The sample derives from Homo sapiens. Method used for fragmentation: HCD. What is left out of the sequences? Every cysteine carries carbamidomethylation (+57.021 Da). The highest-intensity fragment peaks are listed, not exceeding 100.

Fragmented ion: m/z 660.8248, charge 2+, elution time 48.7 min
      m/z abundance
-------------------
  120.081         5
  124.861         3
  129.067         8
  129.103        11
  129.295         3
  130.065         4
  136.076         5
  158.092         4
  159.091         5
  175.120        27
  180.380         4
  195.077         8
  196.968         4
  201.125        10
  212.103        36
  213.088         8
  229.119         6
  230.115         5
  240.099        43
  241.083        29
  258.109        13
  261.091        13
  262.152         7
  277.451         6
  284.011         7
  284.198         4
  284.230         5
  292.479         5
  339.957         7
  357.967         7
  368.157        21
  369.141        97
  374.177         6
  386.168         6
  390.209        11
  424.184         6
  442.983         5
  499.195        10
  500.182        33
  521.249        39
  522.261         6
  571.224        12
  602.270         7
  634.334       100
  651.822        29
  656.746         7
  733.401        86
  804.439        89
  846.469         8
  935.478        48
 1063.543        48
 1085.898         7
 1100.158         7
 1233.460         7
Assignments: 175.12 y1+; 262.15 y2+; 390.21 y3+; 521.25 y4+; 634.33 y5+; 733.40 y6+; 804.44 y7+; 935.48 y8+; 1063.54 y9+; 258.11 b2+; 386.17 b3+; 158.09 y1-NH3+; 240.10 b2-H2O+; 241.08 b2-NH3+; 368.16 b3-H2O+; 369.14 b3-NH3+; 499.20 b4-H2O+; 500.18 b4-NH3+; 571.22 b5-NH3+; 230.12 a2+; 651.82 p-H2O++; 284.20 int. AVL
Sequence: QEQMAVLMQSR
ID confidence: firm
Molecular formula: C53H93N17O18S2
Taxon: Homo sapiens
Precursor neutral mass: 1319.635 Da